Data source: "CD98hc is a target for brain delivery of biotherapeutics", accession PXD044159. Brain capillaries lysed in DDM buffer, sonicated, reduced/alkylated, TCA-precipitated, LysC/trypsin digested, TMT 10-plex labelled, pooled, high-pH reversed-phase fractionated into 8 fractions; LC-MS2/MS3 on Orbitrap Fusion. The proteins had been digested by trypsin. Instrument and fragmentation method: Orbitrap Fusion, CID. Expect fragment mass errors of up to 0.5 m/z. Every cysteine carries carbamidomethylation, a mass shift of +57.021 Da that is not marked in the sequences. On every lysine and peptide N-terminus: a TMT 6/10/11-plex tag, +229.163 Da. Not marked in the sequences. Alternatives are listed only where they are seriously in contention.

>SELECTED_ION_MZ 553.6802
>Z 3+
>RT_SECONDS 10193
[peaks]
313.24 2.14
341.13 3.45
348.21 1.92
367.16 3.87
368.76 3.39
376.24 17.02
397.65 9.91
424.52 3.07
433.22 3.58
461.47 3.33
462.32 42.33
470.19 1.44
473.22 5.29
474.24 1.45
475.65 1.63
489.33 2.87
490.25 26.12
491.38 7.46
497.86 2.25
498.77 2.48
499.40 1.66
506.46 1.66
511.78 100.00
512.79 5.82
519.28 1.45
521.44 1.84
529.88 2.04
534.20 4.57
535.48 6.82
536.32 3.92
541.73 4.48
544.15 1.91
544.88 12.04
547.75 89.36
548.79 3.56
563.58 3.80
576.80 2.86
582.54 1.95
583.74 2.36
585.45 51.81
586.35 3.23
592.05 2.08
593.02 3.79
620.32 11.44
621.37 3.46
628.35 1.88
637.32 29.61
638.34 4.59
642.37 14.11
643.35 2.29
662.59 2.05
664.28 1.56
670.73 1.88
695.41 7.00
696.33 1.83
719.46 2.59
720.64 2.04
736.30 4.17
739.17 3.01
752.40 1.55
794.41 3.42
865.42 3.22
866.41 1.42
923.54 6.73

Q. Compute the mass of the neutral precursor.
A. 1658.019 Da; that is (m/z − 1.00728) times 3.

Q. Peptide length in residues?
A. Residue count: 11.

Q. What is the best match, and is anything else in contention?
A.
#1 AAPLIVEVFNK: 0.99

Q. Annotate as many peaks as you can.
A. 376.24: y1; 490.25: y2; 637.32: y3; 865.42: y5; 433.22: y5++; 695.41: b5; 794.41: b6; 397.65: b6++; 923.54: b7; 462.32: b7++; 511.78: b8++; 585.45: b9++; 642.37: b10++; 473.22: y2-NH3; 620.32: y3-NH3; 547.75: p-H2O+++; 474.24: y2-NH3 isotope; 491.38: y2 isotope; 621.37: y3-NH3 isotope; 638.34: y3 isotope; 696.33: b5 isotope; 866.41: y5 isotope

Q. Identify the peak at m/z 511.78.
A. m/z 511.78 is b8++: the first 8 residues (AAPLIVEV), charge 2+.

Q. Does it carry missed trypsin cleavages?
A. No missed sites.